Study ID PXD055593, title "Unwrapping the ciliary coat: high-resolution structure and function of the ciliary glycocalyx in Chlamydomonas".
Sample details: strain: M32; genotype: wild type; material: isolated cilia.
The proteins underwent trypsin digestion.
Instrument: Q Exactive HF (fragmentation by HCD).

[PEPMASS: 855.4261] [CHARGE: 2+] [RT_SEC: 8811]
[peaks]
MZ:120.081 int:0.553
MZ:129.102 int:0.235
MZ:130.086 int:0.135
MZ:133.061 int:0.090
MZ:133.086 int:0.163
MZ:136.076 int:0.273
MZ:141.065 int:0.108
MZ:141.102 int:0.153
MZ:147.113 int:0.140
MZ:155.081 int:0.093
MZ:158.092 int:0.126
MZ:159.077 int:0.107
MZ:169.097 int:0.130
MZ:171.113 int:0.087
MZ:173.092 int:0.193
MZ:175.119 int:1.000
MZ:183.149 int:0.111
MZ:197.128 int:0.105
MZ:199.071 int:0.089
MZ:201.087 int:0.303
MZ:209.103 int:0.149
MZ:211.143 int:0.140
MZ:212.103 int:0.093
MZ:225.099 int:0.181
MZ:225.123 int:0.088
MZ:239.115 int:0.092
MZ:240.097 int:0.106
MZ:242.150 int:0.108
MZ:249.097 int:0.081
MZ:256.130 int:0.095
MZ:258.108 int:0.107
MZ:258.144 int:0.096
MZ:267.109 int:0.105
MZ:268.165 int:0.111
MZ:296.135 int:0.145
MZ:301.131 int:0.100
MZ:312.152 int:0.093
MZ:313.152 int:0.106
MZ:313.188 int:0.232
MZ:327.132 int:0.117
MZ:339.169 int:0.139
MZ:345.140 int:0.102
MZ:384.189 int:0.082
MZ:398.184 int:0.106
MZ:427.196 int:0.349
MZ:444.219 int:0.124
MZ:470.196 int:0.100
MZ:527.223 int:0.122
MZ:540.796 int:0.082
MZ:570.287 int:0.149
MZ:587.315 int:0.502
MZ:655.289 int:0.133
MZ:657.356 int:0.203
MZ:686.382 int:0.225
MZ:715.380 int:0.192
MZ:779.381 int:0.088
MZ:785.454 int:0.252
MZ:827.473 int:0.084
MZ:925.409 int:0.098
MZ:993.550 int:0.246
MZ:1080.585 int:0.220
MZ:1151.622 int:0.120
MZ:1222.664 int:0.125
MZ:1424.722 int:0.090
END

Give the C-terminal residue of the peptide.
Arginine, i.e. R.

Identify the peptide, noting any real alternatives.
1. ADVSDAASHAVVPLSDR | 0.99

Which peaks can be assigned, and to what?
  175.12 y(1)
  587.32 y(5)
  686.38 y(6)
  785.45 y(7)
  993.55 y(9)
  1080.59 y(10)
  540.80 y(10)++
  1151.62 y(11)
  1222.66 y(12)
  1424.72 y(14)
  925.41 b(10)
  158.09 y(1)-NH3
  570.29 y(5)-NH3
  470.20 b(5)-H2O
  159.08 a(2)
  258.14 a(3)
  258.11 int. DAA
  296.14 int. ASH
  345.14 int. SDAA